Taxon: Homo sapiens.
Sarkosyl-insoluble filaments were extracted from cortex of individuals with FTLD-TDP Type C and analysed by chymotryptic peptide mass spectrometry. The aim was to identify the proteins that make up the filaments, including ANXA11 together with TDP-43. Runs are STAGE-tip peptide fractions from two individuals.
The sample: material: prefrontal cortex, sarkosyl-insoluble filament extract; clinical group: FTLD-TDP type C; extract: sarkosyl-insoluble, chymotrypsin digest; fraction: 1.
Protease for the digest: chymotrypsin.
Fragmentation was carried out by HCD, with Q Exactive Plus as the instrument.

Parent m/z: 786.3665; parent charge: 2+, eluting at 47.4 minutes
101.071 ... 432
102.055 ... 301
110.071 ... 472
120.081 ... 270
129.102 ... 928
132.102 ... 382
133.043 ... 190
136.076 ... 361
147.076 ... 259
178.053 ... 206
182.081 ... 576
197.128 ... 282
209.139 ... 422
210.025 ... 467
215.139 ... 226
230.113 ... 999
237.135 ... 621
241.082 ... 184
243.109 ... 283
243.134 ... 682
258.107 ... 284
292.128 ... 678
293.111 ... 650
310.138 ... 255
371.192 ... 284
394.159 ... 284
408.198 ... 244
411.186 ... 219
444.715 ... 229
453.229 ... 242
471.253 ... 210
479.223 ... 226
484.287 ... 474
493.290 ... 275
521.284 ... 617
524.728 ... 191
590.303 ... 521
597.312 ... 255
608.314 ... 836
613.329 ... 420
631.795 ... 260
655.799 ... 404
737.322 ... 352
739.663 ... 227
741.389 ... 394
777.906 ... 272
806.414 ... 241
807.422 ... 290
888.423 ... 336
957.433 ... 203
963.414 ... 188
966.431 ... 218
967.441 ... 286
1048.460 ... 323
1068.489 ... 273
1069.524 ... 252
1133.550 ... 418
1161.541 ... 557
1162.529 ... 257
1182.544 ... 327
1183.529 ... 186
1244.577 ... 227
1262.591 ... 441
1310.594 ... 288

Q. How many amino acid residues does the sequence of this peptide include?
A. 12 residues long.

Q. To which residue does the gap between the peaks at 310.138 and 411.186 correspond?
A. That is a gap of 101.048, so it matches threonine (T) (residue mass 101.048).

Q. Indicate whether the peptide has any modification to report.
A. Yes, the peptide carries oxidation on M7 and carbamidomethylation on C8.

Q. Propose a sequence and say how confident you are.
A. ERVVEQM(ox)C(cam)ITQY (prob. 0.99)

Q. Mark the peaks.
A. y2-H2O (292.128), y2-NH3 (293.111), y1 (182.081), b9 (1161.541), b4 (484.287), b10 (1262.591), imm(Q) (101.071), b5 (613.329), b6 (741.389), imm(Y) (136.076), b7 (888.423), b8 (1048.460), a1 (102.055), y3-NH3 (394.159), b10++ (631.795), y2 (310.138), b7++ (444.715), b10-H2O (1244.577), y3 (411.186), b8++ (524.728), imm(C(cam)) (133.043)

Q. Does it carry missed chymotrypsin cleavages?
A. No missed cleavages.